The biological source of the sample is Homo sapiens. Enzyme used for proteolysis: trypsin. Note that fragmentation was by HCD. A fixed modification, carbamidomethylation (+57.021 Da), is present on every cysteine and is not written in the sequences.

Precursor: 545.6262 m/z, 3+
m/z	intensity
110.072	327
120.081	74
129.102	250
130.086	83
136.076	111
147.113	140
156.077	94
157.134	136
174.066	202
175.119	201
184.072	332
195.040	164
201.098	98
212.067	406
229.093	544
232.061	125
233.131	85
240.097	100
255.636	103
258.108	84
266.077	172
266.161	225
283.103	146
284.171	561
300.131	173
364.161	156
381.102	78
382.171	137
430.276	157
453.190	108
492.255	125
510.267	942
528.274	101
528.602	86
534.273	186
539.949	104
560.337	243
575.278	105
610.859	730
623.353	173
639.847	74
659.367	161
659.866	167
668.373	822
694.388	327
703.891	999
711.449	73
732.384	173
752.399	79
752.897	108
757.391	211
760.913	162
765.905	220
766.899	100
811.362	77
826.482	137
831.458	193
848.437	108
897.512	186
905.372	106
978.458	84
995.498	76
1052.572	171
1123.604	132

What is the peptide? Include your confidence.
1) NNADTGRVLALPEHK (prob. 99%)

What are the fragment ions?
- 110.072: immonium H
- 129.102: y1-H2O+
- 130.086: y1-NH3+
- 147.113: y1+
- 201.098: a2+
- 212.067: b2-NH3+
- 229.093: b2+
- 255.636: y4++
- 266.161: y2-H2O+
- 283.103: b3-NH3+
- 284.171: y2+
- 300.131: b3+
- 364.161: int. PEH
- 492.255: y4-H2O+
- 510.267: y4+
- 539.949: precursor-NH3+++
- 560.337: y10++
- 610.859: y11++
- 623.353: y5+
- 659.367: y12-H2O++
- 659.866: y12-NH3++
- 668.373: y12++
- 694.388: y6+
- 703.891: y13++
- 752.399: y14-NH3++
- 752.897: y14-NH3++ iso1
- 760.913: y14++
- 811.362: b8-NH3+
- 995.498: b10-NH3+

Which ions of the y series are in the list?
y1, y2, y4, y5, y6, y10, y11, y12, y13 and y14.

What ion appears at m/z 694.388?
m/z 694.388 is y6+: the last 6 residues (ALPEHK), charge 1+.

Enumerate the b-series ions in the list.
b2 and b3.